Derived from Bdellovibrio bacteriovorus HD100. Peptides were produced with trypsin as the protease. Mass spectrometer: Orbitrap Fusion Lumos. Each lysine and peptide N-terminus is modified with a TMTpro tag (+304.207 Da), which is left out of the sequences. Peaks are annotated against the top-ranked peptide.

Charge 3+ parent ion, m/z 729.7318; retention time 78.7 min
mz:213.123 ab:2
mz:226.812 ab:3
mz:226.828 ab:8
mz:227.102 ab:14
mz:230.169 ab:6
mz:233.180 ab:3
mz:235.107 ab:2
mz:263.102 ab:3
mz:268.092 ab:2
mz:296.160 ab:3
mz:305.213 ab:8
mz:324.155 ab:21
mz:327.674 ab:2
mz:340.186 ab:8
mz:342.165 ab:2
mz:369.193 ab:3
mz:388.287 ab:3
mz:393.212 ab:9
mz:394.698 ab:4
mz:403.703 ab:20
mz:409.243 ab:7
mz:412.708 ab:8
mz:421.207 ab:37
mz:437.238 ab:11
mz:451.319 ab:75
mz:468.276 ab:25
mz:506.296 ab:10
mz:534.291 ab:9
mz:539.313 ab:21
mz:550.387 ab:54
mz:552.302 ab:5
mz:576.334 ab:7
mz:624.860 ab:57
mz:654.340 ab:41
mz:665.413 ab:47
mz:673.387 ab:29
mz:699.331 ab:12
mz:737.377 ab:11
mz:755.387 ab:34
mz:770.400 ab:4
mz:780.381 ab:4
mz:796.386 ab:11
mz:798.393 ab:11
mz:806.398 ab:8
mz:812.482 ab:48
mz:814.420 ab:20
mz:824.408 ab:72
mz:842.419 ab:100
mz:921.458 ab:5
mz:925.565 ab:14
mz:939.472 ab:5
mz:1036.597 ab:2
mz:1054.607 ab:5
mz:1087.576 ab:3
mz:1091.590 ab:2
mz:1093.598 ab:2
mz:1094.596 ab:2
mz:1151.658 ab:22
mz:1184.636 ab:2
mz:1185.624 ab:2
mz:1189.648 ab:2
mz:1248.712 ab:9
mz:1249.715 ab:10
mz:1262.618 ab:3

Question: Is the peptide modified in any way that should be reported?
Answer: No, none to report.

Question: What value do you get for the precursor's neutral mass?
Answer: 2186.174 Da, where the mass equals 3 times (m/z − 1.00728).

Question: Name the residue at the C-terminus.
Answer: Lysine, symbol K.

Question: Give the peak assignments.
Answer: y1 at 451.319, y2 at 550.387, y3 at 665.413, y4 at 812.482, y5 at 925.565, y6 at 1054.607, y7 at 1151.658, y7²⁺ at 576.334, y8 at 1248.712, y8²⁺ at 624.860, y9²⁺ at 673.387, b1 at 468.276, b2 at 539.313, b3 at 654.340, b4 at 755.387, b5 at 842.419, b6 at 939.472, b9 at 1262.618, y6-H2O at 1036.597, b4-H2O at 737.377, b5-H2O at 824.408, b6-H2O at 921.458, a5 at 814.420, int. PE at 227.102, int. FD-CO at 235.107, int. FD at 263.102, int. PPE at 324.155, int. PEI at 340.186, int. PPPE at 421.207, int. PPEI at 437.238, int. PPPEI at 534.291, int. PPEIFD at 699.331, intact tag at 305.213, y8 isotope at 1249.715

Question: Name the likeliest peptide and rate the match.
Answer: YADTSPPPEIFDVK
ID confidence: 99%

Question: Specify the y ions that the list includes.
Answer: y1, y2, y3, y4, y5, y6, y7, y8 and y9.

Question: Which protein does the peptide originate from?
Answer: site-specific DNA-methyltransferase (adenine-specific) (hsdM, Q6MH61), residues 472 to 485.

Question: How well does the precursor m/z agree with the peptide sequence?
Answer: -0.9 ppm, based on a calculated m/z of 729.7325.

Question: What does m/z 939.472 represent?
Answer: The peak at m/z 939.472 is the ion b6, which here means the first 6 residues (YADTSP), charge 1+.